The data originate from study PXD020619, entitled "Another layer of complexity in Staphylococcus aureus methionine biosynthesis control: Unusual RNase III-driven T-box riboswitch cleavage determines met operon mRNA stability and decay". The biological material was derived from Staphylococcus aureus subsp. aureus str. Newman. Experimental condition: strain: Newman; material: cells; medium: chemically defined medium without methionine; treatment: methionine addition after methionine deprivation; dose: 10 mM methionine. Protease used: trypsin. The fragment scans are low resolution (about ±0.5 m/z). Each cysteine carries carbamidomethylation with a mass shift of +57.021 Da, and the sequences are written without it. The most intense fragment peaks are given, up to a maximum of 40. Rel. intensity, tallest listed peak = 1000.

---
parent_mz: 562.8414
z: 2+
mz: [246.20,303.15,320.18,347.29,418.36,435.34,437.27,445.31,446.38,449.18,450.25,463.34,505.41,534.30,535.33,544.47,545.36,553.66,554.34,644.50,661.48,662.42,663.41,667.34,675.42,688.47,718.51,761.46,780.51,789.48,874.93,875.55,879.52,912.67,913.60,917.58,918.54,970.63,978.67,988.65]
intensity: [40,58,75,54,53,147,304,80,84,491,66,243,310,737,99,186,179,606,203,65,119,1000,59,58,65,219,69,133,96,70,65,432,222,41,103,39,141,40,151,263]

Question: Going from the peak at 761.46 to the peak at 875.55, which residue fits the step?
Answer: Delta = 114.09; match: asparagine (N) (residue mass 114.04).

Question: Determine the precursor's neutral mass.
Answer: Mass (neutral) 1123.668 Da, computed as (m/z − 1.00728) × 2.

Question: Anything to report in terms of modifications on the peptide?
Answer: Reportable modification: yes; a heavy SILAC label on K1 and a heavy SILAC label on K10.

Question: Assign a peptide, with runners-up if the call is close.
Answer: K[+8.0142]INVPQPQGK[+8.0142] (almost certain)

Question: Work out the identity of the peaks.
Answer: 347.29 -> b3-NH3 | 435.34 -> a4 | 437.27 -> y4 | 445.31 -> b4-H2O | 446.38 -> b4-NH3 | 463.34 -> b4 | 553.66 -> precursor-H2O++ | 644.50 -> y6-H2O | 662.42 -> y6 | 663.41 -> y6 iso1 | 688.47 -> b6 | 761.46 -> y7 | 875.55 -> y8 | 913.60 -> b8 | 970.63 -> b9 | 988.65 -> y9

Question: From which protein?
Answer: Carbamoyl phosphate synthase large chain (carB, A6QGA4), residues 676 to 685.